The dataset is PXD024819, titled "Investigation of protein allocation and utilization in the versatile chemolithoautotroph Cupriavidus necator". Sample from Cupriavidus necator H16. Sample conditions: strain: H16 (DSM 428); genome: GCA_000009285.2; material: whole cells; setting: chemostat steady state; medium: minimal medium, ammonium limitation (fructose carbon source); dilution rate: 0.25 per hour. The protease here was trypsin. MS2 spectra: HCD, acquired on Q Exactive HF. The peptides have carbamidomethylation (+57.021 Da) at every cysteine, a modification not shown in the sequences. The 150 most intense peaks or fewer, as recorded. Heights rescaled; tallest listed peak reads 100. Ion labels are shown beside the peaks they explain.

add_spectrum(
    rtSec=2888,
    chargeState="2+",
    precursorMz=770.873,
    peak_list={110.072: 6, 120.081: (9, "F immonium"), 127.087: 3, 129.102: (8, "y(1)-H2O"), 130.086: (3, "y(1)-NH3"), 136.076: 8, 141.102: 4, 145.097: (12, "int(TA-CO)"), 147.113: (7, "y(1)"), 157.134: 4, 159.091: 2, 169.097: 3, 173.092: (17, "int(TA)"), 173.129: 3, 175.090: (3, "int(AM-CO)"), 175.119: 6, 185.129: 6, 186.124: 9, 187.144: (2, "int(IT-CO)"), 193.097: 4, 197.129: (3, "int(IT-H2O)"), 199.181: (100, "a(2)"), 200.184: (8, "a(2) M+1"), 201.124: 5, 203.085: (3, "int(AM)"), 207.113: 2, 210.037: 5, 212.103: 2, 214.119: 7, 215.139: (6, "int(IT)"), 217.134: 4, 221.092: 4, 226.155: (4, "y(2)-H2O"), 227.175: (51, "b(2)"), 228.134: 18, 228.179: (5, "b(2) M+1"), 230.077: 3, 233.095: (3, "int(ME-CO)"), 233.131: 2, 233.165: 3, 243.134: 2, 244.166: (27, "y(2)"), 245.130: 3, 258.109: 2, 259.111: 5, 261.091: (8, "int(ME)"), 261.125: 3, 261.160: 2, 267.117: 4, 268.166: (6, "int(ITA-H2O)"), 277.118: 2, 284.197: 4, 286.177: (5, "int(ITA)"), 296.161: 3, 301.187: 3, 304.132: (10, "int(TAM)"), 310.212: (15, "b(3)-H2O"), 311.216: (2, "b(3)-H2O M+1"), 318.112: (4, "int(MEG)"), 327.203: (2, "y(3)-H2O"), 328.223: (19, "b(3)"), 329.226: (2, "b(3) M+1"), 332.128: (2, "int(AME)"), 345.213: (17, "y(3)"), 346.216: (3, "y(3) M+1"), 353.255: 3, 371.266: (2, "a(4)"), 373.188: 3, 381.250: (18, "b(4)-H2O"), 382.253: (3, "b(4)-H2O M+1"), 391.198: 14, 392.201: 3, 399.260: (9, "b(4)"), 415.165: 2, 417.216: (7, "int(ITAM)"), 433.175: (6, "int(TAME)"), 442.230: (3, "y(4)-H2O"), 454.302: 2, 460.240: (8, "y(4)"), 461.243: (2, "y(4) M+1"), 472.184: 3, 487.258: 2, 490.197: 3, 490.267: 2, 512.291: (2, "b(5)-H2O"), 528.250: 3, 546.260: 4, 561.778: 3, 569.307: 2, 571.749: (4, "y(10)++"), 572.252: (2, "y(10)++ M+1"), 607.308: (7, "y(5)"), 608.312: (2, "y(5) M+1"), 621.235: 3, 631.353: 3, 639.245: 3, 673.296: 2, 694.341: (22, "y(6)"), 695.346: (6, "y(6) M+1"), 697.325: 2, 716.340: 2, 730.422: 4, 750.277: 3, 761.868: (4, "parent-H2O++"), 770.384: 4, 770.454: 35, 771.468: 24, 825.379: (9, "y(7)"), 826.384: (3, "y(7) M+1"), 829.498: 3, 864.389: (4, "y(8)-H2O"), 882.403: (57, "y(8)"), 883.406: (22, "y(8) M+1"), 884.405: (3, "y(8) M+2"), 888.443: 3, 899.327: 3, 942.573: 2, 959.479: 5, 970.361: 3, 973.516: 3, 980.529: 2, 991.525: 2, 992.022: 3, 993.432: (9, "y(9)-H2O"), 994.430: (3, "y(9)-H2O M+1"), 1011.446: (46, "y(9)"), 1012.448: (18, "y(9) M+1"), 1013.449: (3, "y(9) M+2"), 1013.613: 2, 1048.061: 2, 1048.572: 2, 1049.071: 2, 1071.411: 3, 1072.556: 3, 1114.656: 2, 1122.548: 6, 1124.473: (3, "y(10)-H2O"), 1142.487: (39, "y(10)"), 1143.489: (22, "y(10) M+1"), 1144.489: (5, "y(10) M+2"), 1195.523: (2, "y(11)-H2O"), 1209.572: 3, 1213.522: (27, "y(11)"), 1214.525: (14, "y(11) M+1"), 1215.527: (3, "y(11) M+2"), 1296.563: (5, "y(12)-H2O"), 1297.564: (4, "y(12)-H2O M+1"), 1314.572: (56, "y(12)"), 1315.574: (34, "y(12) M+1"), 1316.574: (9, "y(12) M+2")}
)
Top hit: LITAMEGMSFDTPK, 99%
Calculated mass: 1539.7313 Da
Intensity explained: 72%
Bond coverage: 12 of 13
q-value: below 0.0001
Source protein: ABC transporter permease (H16_A2257, Q0K9G7)
Residues: 331-344
Organism: Cupriavidus necator
Observed mass: 1539.731 Da